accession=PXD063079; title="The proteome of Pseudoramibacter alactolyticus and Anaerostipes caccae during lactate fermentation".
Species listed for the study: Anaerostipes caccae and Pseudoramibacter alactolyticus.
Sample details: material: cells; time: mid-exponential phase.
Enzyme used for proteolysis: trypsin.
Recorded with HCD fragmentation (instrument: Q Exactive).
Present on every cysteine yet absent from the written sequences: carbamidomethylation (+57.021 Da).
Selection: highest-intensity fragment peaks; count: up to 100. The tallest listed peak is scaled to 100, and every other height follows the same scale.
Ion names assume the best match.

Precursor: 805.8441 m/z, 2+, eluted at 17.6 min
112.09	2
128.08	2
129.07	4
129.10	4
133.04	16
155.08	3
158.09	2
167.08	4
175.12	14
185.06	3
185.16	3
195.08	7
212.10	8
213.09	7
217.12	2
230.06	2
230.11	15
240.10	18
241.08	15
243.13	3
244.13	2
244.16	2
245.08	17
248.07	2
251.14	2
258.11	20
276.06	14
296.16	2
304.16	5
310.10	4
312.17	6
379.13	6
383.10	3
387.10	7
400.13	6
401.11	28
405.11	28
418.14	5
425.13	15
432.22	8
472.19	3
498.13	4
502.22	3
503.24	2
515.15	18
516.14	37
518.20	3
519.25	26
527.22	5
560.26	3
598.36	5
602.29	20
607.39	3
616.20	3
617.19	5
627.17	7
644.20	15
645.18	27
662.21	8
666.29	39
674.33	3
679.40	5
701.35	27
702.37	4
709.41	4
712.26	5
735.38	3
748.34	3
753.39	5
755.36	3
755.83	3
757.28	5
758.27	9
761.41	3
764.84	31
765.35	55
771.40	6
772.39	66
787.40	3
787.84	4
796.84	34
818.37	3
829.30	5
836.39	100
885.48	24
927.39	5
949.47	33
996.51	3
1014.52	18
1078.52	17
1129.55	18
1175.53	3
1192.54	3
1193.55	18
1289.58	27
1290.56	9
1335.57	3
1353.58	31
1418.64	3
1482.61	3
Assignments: {"175.12": "y1+", "304.16": "y2+", "432.22": "y3+", "519.25": "y4+", "666.29": "y5+", "765.35": "y6+", "836.39": "y7+", "949.47": "y8+", "1078.52": "y9+", "1193.55": "y10+", "1353.58": "y11+", "1482.61": "y12+", "258.11": "b2+", "418.14": "b3+", "662.21": "b5+", "158.09": "y1-NH3+", "502.22": "y4-NH3+", "602.29": "y5-CH4SO+", "701.35": "y6-CH4SO+", "772.39": "y7-CH4SO+", "885.48": "y8-CH4SO+", "1014.52": "y9-CH4SO+", "1129.55": "y10-CH4SO+", "1175.53": "y10-H2O+", "1289.58": "y11-CH4SO+", "1335.57": "y11-H2O+", "240.10": "b2-H2O+", "241.08": "b2-NH3+", "400.13": "b3-H2O+", "401.11": "b3-NH3+", "515.15": "b4-H2O+", "516.14": "b4-NH3+", "644.20": "b5-H2O+", "645.18": "b5-NH3+", "757.28": "b6-H2O+", "758.27": "b6-NH3+", "829.30": "b7-NH3+", "927.39": "b8-H2O+", "230.11": "a2+", "796.84": "p-H2O++", "243.13": "internal-EI", "245.08": "internal-DE", "248.07": "internal-CD-CO", "276.06": "internal-CD", "387.10": "internal-ECD-H2O", "405.11": "internal-ECD", "112.09": "Imm-R-NH3", "133.04": "Imm-C(cam)"}
Proposed peptide: QECDEIAVM[+15.9949]SQER (prob. 99%)
PTMs: oxidation on M9 | Molecular formula: C62H103N19O27S2 | Mass error: +1.5 ppm | Matched intensity: 80% | Bonds covered: 12 of 12 | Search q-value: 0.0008 | Neutral mass: 1609.674 Da | Order not shown by the fragments: none